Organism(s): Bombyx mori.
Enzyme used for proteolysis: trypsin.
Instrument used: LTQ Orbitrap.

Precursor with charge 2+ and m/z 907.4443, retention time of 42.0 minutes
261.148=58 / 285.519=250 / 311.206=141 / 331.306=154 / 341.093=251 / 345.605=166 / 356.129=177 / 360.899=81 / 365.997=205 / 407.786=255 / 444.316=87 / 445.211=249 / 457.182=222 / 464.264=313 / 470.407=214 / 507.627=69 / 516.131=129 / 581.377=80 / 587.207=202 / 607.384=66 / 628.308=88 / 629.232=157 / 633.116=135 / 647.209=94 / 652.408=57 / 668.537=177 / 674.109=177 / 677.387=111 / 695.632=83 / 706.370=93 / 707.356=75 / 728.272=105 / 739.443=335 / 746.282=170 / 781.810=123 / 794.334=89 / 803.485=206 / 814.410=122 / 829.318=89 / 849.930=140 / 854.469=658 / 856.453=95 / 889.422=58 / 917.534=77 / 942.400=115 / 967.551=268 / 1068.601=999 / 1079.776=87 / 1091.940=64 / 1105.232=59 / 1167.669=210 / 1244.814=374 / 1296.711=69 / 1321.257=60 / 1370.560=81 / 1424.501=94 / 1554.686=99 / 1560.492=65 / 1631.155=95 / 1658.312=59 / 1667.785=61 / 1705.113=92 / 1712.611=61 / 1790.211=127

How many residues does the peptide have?
17 residues in total.

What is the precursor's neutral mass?
1812.874 Da [(m/z − 1.00728) × 2].

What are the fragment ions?
y4 = 444.316; y5 = 581.377; b6 = 647.209; y6 = 652.408; y13^2 = 706.370; b7-18 = 728.272; y7 = 739.443; b7 = 746.282; y15^2 = 814.410; b8-18 = 829.318; y16^2 = 849.930; y8 = 854.469; b9-18 = 942.400; y9 = 967.551; y10 = 1068.601; y11 = 1167.669; y12 = 1296.711; b13 = 1370.560; b15 = 1554.686; b16 = 1667.785

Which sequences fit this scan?
DATDDQ[+0.9840]VTIDSAHAILK (prob. 0.99)

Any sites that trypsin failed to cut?
The peptide contains none.

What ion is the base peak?
m/z 1068.601: y10, the last 10 residues (TIDSAHAILK), charge 1+.

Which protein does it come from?
Isocitrate dehydrogenase [NADP] (100101164, Q1HQ47), residues 75 to 91 (other genes whose proteins hold it: 1).

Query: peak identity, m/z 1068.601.
The ion y10 gives the peak at m/z 1068.601; it corresponds to the last 10 residues (TIDSAHAILK), charge 1+.